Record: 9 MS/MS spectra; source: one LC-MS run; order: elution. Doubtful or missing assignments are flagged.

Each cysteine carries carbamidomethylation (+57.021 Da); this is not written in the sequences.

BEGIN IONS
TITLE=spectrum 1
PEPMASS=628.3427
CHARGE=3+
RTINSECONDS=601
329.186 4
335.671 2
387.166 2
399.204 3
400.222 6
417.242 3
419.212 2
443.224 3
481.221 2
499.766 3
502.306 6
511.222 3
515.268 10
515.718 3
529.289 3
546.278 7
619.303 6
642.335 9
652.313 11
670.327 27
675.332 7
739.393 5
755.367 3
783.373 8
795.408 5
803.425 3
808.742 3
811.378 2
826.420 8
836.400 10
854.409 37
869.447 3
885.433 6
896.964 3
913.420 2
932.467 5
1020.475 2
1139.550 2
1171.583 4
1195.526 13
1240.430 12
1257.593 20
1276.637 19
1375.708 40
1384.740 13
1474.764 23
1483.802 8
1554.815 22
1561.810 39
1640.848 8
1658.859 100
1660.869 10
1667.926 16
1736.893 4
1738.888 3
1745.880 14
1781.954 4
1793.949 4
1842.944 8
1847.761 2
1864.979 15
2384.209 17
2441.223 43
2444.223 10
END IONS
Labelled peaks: 329.186 b3+, 400.222 b4+, 502.306 y8++, 1384.740 y11+, 1474.764 b13+, 1483.802 y12+, 1554.815 y13+, 1667.926 y14+, 1736.893 b15+, 1781.954 y15+
Best hit: TNLAVHEDKNRVPYVK - 99%
PTMs: none | Monoisotopic mass: 1882.0061 Da
Probably co-isolated: AGGGRPSSPSPSVVSEKEKEELER, 4+, precursor 628.82. Ions: 670.327 b8+, 675.332 y5+, 803.425 y6+, 854.409 b10+, 932.467 y7+, 1276.637 y10+, 1375.708 y11+, 1561.810 y13+, 1658.859 y14+, 1842.944 y16+, 2384.209 y22+, 2441.223 y23+

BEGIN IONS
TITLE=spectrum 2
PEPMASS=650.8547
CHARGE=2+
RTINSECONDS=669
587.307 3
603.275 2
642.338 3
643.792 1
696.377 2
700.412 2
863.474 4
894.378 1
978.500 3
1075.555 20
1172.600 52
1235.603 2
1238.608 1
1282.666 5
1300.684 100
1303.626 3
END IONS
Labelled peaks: 642.338 p-NH3++, 700.412 y6+, 863.474 y7+, 978.500 y8+, 1075.555 y9+, 1172.600 y10+
Best hit: KPPDYNVALQR - 99%
PTMs: none | Monoisotopic mass: 1299.6935 Da | Species: Mus musculus

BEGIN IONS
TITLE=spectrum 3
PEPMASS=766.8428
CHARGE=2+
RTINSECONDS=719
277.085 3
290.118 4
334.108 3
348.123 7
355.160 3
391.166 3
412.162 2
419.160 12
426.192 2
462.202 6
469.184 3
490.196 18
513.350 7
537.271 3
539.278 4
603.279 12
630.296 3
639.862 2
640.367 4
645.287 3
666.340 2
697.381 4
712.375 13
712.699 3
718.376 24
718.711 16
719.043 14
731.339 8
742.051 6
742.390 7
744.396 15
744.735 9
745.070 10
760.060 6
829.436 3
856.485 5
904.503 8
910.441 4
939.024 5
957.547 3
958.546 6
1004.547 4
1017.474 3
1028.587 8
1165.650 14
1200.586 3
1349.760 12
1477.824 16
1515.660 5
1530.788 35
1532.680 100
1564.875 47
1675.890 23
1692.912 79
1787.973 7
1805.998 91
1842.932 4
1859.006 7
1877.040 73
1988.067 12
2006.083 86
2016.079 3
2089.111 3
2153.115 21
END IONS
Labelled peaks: 412.162 b3+, 426.192 b9-NH3++, 469.184 b4+, 1532.680 p+
Best hit: (pyro)-QYHGSGGVVM(ox)DVER - 60%
Probably co-isolated: AAM(ox)EALQSQALHATSQQPLRK, 3+, precursor 765.73. Ions: 290.118 b3+, 419.160 b4+, 490.196 b5+, 513.350 y4+, 603.279 b6+, 731.339 b7+, 957.547 y8+, 1017.474 b10+, 1028.587 y9+, 1165.650 y10+, 1349.760 y12+, 1477.824 y13+, 1692.912 y15+, 1805.998 y16+, 1877.040 y17+, 2006.083 y18+, 2153.115 y19+

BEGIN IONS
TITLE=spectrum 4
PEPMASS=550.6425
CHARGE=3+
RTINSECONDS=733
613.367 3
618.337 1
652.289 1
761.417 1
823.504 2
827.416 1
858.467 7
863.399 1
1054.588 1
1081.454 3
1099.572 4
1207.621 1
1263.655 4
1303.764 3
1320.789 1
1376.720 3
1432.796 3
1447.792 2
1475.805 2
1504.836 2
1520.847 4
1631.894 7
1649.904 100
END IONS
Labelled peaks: 613.367 y5+, 823.504 y7+, 827.416 b7+, 1263.655 b11+, 1303.764 y11-NH3+, 1320.789 y11+, 1376.720 b12+, 1432.796 y12-NH3+, 1475.805 b13+, 1520.847 y13+, 1649.904 p+
Best hit: EAEANRRPLPELVR - 99%
PTMs: none | Monoisotopic mass: 1648.9009 Da | Species: Mus musculus

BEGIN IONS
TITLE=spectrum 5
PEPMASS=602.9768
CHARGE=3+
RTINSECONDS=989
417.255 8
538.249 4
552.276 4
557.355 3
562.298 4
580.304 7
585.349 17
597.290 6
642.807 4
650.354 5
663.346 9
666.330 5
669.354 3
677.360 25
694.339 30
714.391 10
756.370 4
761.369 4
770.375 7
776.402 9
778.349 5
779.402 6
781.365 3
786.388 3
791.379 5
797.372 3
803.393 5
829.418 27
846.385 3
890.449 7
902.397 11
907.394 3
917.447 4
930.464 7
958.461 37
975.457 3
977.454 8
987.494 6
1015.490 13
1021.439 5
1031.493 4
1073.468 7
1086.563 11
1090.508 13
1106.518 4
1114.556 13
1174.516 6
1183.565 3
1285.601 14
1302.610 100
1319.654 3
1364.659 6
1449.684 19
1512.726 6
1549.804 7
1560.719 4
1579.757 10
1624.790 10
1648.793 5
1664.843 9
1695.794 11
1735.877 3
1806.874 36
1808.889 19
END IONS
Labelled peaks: 597.290 p-NH3+++, 663.346 y5+, 770.375 b7+, 917.447 b8+, 1031.493 b9+, 1549.804 y12+, 1664.843 y13+, 1735.877 y14+
Best hit: AADLRQDFNLMEQKK - 90%
PTMs: none | Monoisotopic mass: 1805.9094 Da | Species: Mus musculus

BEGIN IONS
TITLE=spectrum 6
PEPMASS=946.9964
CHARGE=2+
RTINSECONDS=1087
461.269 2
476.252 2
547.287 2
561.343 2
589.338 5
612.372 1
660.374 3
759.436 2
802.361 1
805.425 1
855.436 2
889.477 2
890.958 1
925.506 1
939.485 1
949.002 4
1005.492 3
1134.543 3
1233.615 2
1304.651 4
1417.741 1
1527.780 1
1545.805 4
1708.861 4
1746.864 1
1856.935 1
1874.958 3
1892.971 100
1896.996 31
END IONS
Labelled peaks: 476.252 b4+, 561.343 a5+, 589.338 b5+, 660.374 b6+, 759.436 b7+, 805.425 y6+, 1005.492 y8+, 1134.543 y9+, 1233.615 y10+, 1304.651 b12+, 1417.741 y12+, 1527.780 y13-H2O+, 1545.805 y13+, 1708.861 y14+, 1746.864 b15+, 1892.971 p+
Best hit: IAYQLAVEAESEQKWK - 99%
PTMs: none | Monoisotopic mass: 1891.9680 Da | Species: Mus musculus

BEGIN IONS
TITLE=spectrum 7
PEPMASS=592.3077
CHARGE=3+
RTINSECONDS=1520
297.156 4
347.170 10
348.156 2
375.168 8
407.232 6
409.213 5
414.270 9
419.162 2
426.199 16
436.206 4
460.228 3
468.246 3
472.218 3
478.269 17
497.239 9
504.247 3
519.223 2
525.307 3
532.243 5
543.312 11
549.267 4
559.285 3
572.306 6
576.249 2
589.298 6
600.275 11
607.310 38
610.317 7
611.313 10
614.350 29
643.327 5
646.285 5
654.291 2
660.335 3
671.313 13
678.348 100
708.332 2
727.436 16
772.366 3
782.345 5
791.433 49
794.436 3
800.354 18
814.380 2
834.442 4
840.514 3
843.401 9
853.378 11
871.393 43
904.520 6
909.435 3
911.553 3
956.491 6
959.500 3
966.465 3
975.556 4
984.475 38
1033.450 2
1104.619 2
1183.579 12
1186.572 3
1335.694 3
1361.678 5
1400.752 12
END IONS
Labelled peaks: 297.156 int. PQA, 347.170 a4+, 375.168 b4+, 407.232 y3+, 414.270 y4-CH4SO+, 419.162 int. AEAM(ox), 426.199 int. PQAE, 472.218 b5+, 478.269 y4+, 543.312 y5-CH4SO+, 589.298 y5-H2O+, 600.275 b6+, 607.310 y5+, 610.317 int. PQAEAL, 614.350 y6-CH4SO+, 654.291 b7-NH3+, 660.335 y6-H2O+, 671.313 b7+, 678.348 y6+, 727.436 y7-CH4SO+, 772.366 a8+, 782.345 b8-H2O+, 791.433 y7+, 800.354 b8+, 840.514 y8-CH4SO+, 843.401 a9+, 853.378 b9-H2O+, 871.393 b9+, 904.520 y8+, 911.553 y9-CH4SO+, 966.465 b10-H2O+, 975.556 y9+, 984.475 b10+, 1400.752 y13+
Best hit: GPGYPQAEALLAEAM(ox)LK - 99%
PTMs: oxidation on M15 | Monoisotopic mass: 1773.8971 Da | Species: Mus musculus

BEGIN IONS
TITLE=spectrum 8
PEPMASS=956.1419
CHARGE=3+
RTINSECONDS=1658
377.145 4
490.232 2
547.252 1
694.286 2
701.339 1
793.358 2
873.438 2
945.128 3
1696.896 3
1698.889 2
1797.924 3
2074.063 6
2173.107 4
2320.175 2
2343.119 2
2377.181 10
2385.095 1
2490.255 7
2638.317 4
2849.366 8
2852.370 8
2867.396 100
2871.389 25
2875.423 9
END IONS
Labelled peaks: 377.145 b3+, 490.232 b4+, 547.252 b5+, 694.286 b6+, 793.358 b7+, 873.438 y7+, 1696.896 y14+, 1797.924 y15+, 2074.063 y17+, 2173.107 y18+, 2320.175 y19+, 2377.181 y20+, 2490.255 y21+
Best hit: NDFLGM(ox)VEFTPQTLQQKPPNGWFR - 90%
PTMs: oxidation on M6 | Monoisotopic mass: 2865.3908 Da | Species: Mus musculus

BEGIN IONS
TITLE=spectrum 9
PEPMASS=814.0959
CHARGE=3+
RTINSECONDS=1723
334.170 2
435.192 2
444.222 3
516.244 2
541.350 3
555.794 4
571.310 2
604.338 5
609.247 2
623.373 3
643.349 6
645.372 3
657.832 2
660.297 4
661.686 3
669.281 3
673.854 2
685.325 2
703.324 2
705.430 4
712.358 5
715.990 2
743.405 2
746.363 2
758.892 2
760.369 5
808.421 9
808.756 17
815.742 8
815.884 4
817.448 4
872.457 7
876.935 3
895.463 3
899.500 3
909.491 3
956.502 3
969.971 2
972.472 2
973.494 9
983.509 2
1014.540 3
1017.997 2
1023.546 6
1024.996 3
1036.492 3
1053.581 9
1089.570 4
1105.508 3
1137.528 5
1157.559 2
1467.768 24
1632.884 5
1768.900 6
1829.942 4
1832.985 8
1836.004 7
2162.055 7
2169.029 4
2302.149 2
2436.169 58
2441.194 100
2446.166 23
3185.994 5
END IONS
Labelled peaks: 555.794 y11++, 660.297 b6+, 808.421 p-NH3+++, 808.756 p-NH3+++ M+1, 872.457 b8+, 909.491 b9-CH4SO+, 956.502 y9+, 973.494 b9+, 1053.581 y10+, 1467.768 y14+
Best hit: AM(ox)NLDVVLTPM(ox)LGPALDLNTPGR - 90%
PTMs: oxidation on M2 and oxidation on M11 | Monoisotopic mass: 2439.2502 Da | Species: Mus musculus

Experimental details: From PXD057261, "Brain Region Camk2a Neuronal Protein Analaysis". The sample originates from Mus musculus. Brain tissue sonicated in urea/SDS lysis buffer, lipid and nucleic acid removal, pre-clearing, enrichment of azide-labelled proteins on DBCO agarose beads, digestion, desalting; nanoElute C18 25 cm, 32 min gradient, timsTOF Pro DDA-PASEF. Experimental condition: extract: BONCAT-labelled protein enrichment (DBCO beads). The enzyme used for digestion was trypsin. The instrument used was timsTOF Pro.